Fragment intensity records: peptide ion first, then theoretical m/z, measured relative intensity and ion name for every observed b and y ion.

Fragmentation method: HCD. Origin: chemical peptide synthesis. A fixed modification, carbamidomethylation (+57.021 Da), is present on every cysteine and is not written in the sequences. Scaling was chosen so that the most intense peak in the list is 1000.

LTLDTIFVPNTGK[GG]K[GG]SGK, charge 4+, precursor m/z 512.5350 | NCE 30
147.113: 10 y(1) | 204.134: 20 y(2) | 215.139: 40 b(2) | 291.166: 30 y(3) | 382.207: 50 y(9)^3+ | 443.250: 30 b(4) |
467.259: 20 y(7)^2+ | 524.281: 30 y(8)^2+ | 533.304: 20 y(4) | 544.298: 130 b(5) | 572.807: 1000 y(9)^2+ | 622.341: 90 y(10)^2+ |
657.382: 40 b(6) | 695.875: 40 y(11)^2+ | 804.450: 20 b(7) | 832.464: 30 y(6) | 933.511: 50 y(7) | 1047.554: 20 y(8) |
1144.607: 60 y(9)

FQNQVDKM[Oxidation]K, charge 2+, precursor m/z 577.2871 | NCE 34
147.113: 260 y(1) | 276.134: 890 b(2) | 294.148: 240 y(2) | 390.177: 170 b(3) | 422.243: 350 y(3) | 439.724: 210 y(7)^2+ |
503.753: 170 y(8)^2+ | 518.236: 130 b(4) | 537.270: 370 y(4) | 636.339: 320 y(5) | 764.397: 160 y(6) | 860.426: 130 b(7) |
878.440: 1000 y(7)

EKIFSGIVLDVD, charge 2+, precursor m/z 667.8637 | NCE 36
134.045: 230 y(1) | 233.113: 980 y(2) | 258.145: 750 b(2) | 371.229: 580 b(3) | 518.297: 520 b(4) | 662.351: 470 b(6) |
775.435: 1000 b(7) | 874.503: 730 b(8) | 1102.614: 690 b(10)

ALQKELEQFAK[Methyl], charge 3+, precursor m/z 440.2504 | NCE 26
161.128: 260 y(1) | 185.128: 670 b(2) | 190.121: 30 y(3)^2+ | 232.166: 300 y(2) | 254.150: 40 y(4)^2+ | 313.187: 80 b(3) |
342.208: 20 b(6)^2+ | 375.213: 10 y(6)^2+ | 379.234: 660 y(3) | 406.729: 20 b(7)^2+ | 439.735: 20 y(7)^2+ | 441.282: 40 b(4) |
503.782: 800 y(8)^2+ | 507.293: 950 y(4) | 567.811: 1000 y(9)^2+ | 570.325: 220 b(5) | 624.353: 550 y(10)^2+ | 636.335: 550 y(5) |
683.409: 200 b(6) | 749.419: 410 y(6) | 812.451: 140 b(7) | 878.462: 650 y(7) | 940.510: 20 b(8) | 1006.557: 110 y(8)

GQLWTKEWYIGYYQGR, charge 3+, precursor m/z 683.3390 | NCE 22
186.087: 180 b(2) | 232.140: 20 y(2) | 299.171: 100 b(3) | 360.199: 90 y(3) | 372.177: 40 y(6)^2+ | 428.719: 180 y(7)^2+ |
510.251: 40 y(8)^2+ | 515.261: 40 b(8)^2+ | 523.262: 190 y(4) | 586.298: 30 b(5) | 596.793: 270 b(9)^2+ | 653.335: 160 b(10)^2+ |
681.846: 110 b(11)^2+ | 686.326: 250 y(5) | 743.347: 1000 y(6) | 763.377: 40 b(12)^2+ | 782.383: 90 y(12)^2+ | 856.431: 260 y(7) |
875.423: 350 y(13)^2+ | 931.965: 340 y(14)^2+ | 1019.495: 40 y(8) | 1029.515: 90 b(8) | 1192.579: 260 b(9)